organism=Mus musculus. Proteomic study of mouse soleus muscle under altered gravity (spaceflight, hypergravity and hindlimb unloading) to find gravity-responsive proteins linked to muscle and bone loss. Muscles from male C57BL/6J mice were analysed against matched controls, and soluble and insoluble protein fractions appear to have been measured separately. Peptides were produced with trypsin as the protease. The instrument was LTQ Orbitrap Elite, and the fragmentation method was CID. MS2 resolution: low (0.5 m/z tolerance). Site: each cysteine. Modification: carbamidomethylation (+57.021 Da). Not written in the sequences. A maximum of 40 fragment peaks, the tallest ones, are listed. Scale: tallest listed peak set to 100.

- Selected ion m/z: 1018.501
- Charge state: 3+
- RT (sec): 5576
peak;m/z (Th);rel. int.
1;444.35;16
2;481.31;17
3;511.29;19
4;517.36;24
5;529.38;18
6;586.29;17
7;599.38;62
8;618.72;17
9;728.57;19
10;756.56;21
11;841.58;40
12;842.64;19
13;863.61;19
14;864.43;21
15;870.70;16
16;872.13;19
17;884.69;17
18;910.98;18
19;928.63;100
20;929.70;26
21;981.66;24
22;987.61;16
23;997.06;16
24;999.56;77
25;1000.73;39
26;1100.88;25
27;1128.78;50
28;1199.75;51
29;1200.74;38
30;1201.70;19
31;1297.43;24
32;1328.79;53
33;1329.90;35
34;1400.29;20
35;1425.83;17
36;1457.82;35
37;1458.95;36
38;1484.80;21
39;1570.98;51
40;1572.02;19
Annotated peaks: y5 = 599.38, y7 +LE = 841.58, y8 +S = 928.63, y9 +A = 999.56, y10 +E = 1128.78, y11 +A = 1199.75, y12 +E = 1328.79, y13 +E = 1457.82, y14 +L = 1570.98, b6 = 756.56, b7 +K = 884.69, b15^2 = 863.61, b25^2 = 1425.83, y4-H2O = 444.35, y9-H2O = 981.66, y6 or a6 = 728.57, y7 iso1 = 842.64, y8 iso1 = 929.70, y9 iso1 = 1000.73, y11 iso1 = 1200.74, y12 iso1 = 1329.90, y13 iso1 = 1458.95, y14 iso1 = 1572.02
Best candidate: KQIEQEKSELQAALEEAEASLEHEEGK (prob. 0.99)
PTMs: none
Backbone bonds with an ion: 12 of 26
Species: Mus musculus
Observed mass: 3052.481 Da
Stretches of unproven order: K1-E6, S8-A13, L21-E22, H23-E25, G26-K27